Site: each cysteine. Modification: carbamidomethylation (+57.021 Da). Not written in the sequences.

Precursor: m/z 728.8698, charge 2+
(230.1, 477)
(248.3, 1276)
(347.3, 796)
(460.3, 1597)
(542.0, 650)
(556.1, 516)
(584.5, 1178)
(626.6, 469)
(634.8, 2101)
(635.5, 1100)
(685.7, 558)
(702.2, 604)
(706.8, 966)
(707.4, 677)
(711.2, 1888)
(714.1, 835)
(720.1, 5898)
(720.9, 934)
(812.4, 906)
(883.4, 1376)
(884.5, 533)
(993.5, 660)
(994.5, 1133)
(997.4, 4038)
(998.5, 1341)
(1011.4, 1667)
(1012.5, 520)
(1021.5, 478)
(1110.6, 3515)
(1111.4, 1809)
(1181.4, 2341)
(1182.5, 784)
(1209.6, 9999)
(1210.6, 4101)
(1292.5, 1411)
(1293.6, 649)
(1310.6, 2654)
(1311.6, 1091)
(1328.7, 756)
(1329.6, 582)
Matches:
  STTGVQASNELVTK with a sodium ion in place of a proton (+21.982 Da) (unlocalised), 90%
Taxon: Serendipita vermifera; Neutral mass: 1455.725 Da
Annotation:
- y(2) +TK, 248.3
- y(3) +V, 347.3
- y(4) +L, 460.3
- y(7) +SNE[Cation:Na], 812.4
- y(8) +A, 883.4
- y(9) +Q, 1011.4
- y(10) +V, 1110.6
- y(11)(2+) +G, 584.5
- y(12)(2+) +T, 634.8
- b(10), 997.4
- b(12) +LV, 1209.6
- b(13) +T, 1310.6
- y(2)-18, 230.1
- y(6)-18, 707.4
- y(9)-18, 993.5
- y(9)-17, 994.5
- b(13)-18, 1292.5
- parent-18(2+), 720.1
- parent-17(2+), 720.9
- y(8) isotope, 884.5
- b(10) isotope, 998.5
- y(9) isotope, 1012.5
- y(10) isotope, 1111.4
- b(12) isotope, 1210.6
- b(13) isotope, 1311.6

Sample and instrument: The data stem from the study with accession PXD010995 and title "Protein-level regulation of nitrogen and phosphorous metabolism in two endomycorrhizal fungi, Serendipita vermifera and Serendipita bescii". The sample was sourced from Serendipita vermifera MAFF 305830. Recorded for this sample: method: 2D LC-MS/MS, LTQ Orbitrap. Digestion was done with trypsin. Fragment m/z values are accurate only to about 0.5.